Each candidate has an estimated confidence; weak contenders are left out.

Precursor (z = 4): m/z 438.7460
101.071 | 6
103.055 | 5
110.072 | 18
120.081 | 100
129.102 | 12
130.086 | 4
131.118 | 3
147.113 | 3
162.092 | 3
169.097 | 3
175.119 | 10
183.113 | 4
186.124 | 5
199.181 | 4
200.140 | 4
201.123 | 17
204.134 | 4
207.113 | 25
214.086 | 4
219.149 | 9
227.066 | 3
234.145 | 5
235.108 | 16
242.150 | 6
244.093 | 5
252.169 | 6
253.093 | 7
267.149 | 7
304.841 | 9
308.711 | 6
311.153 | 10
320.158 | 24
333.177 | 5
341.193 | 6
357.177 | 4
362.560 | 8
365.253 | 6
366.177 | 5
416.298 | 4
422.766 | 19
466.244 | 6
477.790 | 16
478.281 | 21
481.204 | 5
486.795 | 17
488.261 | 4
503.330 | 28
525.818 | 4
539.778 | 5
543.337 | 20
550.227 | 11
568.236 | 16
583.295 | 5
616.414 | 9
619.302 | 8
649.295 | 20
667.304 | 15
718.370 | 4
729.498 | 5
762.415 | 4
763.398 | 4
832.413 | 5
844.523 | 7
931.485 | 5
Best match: DLHDSVLQDLISLKR
ID confidence: 99%
Lower-ranked matches: none
Modifications: none
Chemical formula: C76H130N22O25
Monoisotopic mass: 1750.9577 Da
Precursor mass error: -1.6 ppm
Share of listed intensity explained: 49%
Bonds covered: 11 of 14
Protein's organism: Bacillus subtilis
Neutral mass: 1750.955 Da
Order not shown by the fragments: D1-H3, L13-K14
Peak identities: 175.119 y1 | 416.298 y3 | 503.330 y4 | 252.169 y4²⁺ | 616.414 y5 | 308.711 y5²⁺ | 729.498 y6 | 365.253 y6²⁺ | 844.523 y7 | 422.766 y7²⁺ | 486.795 y8²⁺ | 543.337 y9²⁺ | 362.560 y9³⁺ | 366.177 b3 | 481.204 b4 | 568.236 b5 | 667.304 b6 | 200.140 y3-NH3²⁺ | 477.790 y8-H2O²⁺ | 478.281 y8-NH3²⁺ | 550.227 b5-H2O | 649.295 b6-H2O | 201.123 a2 | 242.150 int. LQ | 244.093 int. QD | 253.093 int. HD | 357.177 int. LQD | 101.071 immonium Q | 110.072 immonium H

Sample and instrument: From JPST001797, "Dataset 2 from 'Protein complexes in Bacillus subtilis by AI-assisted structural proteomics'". Sample organism: Bacillus subtilis subsp. subtilis str. 168. The sample: strain: 168; material: cell debris (insoluble fraction); treatment: in-cell crosslinking with DSSO; fraction: SCX 8. Enzymatic digestion was performed using trypsin. What were the spectra measured on? Q Exactive HF.